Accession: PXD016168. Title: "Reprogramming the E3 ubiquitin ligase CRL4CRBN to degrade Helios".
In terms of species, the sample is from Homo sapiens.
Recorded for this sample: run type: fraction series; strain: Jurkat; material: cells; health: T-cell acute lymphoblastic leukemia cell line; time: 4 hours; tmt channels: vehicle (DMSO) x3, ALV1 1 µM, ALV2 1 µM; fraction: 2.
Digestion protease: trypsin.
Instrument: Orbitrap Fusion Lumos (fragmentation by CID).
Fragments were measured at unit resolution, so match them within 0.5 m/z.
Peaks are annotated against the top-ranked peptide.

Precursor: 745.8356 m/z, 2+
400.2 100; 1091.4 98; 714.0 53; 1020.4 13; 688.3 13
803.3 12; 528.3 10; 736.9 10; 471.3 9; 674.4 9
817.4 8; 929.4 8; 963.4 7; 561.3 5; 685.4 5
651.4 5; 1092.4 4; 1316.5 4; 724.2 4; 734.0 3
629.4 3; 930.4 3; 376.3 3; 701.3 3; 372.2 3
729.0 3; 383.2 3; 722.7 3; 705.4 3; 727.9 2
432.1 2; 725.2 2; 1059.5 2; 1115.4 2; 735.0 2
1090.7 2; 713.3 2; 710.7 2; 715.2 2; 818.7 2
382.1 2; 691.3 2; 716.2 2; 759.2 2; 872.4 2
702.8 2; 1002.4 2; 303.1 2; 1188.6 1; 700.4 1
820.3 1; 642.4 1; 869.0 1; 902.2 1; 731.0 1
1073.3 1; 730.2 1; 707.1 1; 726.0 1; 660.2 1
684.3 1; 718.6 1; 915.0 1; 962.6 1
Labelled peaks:
400.2  y_4
471.3  y_5 +A
528.3  y_6 +G
688.3  y_7 +C(+57.02)
817.4  y_8 +E
1059.5  y_10 +EL
651.4  y_12^2 +LE
432.1  b_3 +(+42.01)-M(+15.99)LE
561.3  b_4 +E
674.4  b_5 +L
803.3  b_6 +E
963.4  b_7 +C(+57.02)
1020.4  b_8 +G
1091.4  b_9 +A
1316.5  b_12 +PGA
383.2  y_4-NH3
736.9  precursor-H2O^2
1092.4  b_9 M+1
Proposed peptide: (+42.01)-M(+15.99)LEELEC(+57.02)GAPGAR - 99%
Mods: acetylation on the N-terminus, oxidation on M1 and carbamidomethylation on C7 | Molecular formula: C60H99N17O23S2 | Backbone bonds with an ion: 9 of 12 | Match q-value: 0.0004 | Organism: Homo sapiens